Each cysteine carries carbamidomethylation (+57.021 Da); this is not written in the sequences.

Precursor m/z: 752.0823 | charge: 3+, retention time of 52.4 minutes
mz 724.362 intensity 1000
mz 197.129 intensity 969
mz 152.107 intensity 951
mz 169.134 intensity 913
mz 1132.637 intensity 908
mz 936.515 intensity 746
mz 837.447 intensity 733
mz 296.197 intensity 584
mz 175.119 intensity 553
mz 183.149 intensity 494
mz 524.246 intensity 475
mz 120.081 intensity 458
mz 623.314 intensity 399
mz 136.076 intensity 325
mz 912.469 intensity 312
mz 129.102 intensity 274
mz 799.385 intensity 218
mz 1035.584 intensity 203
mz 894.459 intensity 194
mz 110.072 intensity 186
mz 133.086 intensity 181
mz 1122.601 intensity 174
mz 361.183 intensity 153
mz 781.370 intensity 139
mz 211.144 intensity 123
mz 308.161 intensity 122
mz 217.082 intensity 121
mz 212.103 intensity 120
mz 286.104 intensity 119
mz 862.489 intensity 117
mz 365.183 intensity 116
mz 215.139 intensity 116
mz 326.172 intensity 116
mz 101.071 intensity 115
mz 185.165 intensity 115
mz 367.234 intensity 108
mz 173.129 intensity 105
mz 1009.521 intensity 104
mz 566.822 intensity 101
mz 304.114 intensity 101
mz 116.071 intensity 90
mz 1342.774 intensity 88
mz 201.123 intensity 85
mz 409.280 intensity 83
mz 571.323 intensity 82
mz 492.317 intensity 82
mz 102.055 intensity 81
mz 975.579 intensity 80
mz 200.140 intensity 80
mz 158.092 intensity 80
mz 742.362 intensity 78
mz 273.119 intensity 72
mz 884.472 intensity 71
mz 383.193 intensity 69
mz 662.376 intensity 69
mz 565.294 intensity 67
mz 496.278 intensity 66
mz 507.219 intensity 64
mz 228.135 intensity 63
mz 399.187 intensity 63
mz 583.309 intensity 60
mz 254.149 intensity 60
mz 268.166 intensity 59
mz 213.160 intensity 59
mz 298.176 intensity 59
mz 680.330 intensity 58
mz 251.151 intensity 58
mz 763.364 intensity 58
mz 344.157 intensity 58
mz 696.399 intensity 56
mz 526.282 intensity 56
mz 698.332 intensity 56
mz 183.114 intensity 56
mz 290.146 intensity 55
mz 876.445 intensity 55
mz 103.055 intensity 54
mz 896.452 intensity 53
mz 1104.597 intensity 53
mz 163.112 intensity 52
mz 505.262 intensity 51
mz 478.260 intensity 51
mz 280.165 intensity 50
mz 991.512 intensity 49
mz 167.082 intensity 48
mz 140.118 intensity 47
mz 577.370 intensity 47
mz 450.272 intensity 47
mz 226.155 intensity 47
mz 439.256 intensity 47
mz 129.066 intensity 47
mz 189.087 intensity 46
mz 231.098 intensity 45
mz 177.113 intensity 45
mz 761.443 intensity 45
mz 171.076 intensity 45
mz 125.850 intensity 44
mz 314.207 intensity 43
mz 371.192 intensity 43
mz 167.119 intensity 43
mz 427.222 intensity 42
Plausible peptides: {"TDSIEK(cr)GLPIPVVITVYADR": 0.99}
Modified residues: crotonylation on K6 | Molecular formula: C103H168N24O32 | Theoretical neutral mass: 2253.2256 Da | Precursor mass error: -0.3 ppm | Matched intensity: 74% | Bond coverage: 16 of 19 | Protein: Large ribosomal subunit protein uL11 (rplK, P0A7J9) | Order not shown by the fragments: T1-D2, I4-K6
Fragment ions:
175.12: y(1)
290.15: y(2)
361.18: y(3)
524.25: y(4)
623.31: y(5)
724.36: y(6)
837.45: y(7)
936.52: y(8)
1035.58: y(9)
1132.64: y(10)
566.82: y(10)++
1342.77: y(12)
217.08: b(2)
304.11: b(3)
742.36: b(6)
799.39: b(7)
912.47: b(8)
1009.52: b(9)
505.26: b(9)++
1122.60: b(10)
158.09: y(1)-NH3
273.12: y(2)-NH3
344.16: y(3)-NH3
507.22: y(4)-NH3
286.10: b(3)-H2O
399.19: b(4)-H2O
781.37: b(7)-H2O
894.46: b(8)-H2O
991.51: b(9)-H2O
1104.60: b(10)-H2O
189.09: a(2)
884.47: a(8)
169.13: int(PV-CO)
173.13: int(SI-CO)
183.11: int(SI-H2O)
183.15: int(LP-CO)
185.17: int(VI-CO)
197.13: int(PV)
201.12: int(SI)
211.14: int(LP)
213.16: int(VI)
215.14: int(IT)
226.16: int(K(cr)G-CO)
254.15: int(K(cr)G)
268.17: int(GLP)
296.20: int(PVV)
298.18: int(EK(cr)-CO)
308.16: int(EK(cr)-H2O)
314.21: int(VIT)
326.17: int(EK(cr))
365.18: int(EK(cr)G-H2O)
367.23: int(K(cr)GL)
383.19: int(EK(cr)G)
409.28: int(IPVV)
439.26: int(IEK(cr))
496.28: int(IEK(cr)G)
102.06: imm E
136.08: imm Y

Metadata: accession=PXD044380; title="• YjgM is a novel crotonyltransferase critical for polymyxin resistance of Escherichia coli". Sample species: Escherichia coli. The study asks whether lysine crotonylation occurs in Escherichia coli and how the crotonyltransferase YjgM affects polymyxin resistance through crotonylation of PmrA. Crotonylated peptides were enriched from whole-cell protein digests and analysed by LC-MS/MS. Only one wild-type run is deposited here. Whole-cell protein digested with trypsin; crotonyl-lysine peptides enriched with anti-crotonyl resin; nanoLC on a 15 cm C18 column with a 40 min gradient; NSI Q Exactive Plus MS/MS. Experimental condition: material: whole-cell protein; genotype: wild type; extract: crotonyl-lysine peptide enrichment. The peptides result from digestion with trypsin. MS2 fragmentation method: HCD.